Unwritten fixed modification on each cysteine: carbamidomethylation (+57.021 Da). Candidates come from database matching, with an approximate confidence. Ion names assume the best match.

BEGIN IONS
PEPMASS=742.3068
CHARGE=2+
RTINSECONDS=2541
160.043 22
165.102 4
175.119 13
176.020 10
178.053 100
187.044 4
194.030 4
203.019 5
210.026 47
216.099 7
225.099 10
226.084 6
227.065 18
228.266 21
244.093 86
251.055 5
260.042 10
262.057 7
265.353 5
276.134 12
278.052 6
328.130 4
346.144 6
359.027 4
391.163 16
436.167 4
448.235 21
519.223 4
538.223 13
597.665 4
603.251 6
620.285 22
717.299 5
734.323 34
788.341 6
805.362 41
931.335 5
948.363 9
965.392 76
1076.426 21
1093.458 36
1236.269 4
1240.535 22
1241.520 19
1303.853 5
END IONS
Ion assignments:
y(1): 175.119
a(2): 216.099
b(2)-18: 226.084
b(2)-17: 227.065
b(2): 244.093
int(QF): 276.134
b(3): 391.163
int(FQC): 436.167
y(3): 448.235
b(4): 519.223
y(9)-18^2: 538.223
y(5)-17: 603.251
y(5): 620.285
y(6)-17: 717.299
y(6): 734.323
y(7)-17: 788.341
y(7): 805.362
y(8)-17: 948.363
y(8): 965.392
y(9)-17: 1076.426
y(9): 1093.458
y(10): 1240.535
Top candidate: DQFQCANGDCIR
Assignment confidence: 99%
Could also be: nothing close
Monoisotopic mass: 1482.5980 Da
Matched intensity: 61%
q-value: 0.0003
Neutral mass: 1482.599 Da
Order not shown by the fragments: D1-Q2, G8-D9, C10-I11

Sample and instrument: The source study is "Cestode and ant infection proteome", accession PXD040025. The sample material stems from Temnothorax nylanderi. Enzymatic digestion was performed using trypsin. These are HCD spectra acquired on Q Exactive HF.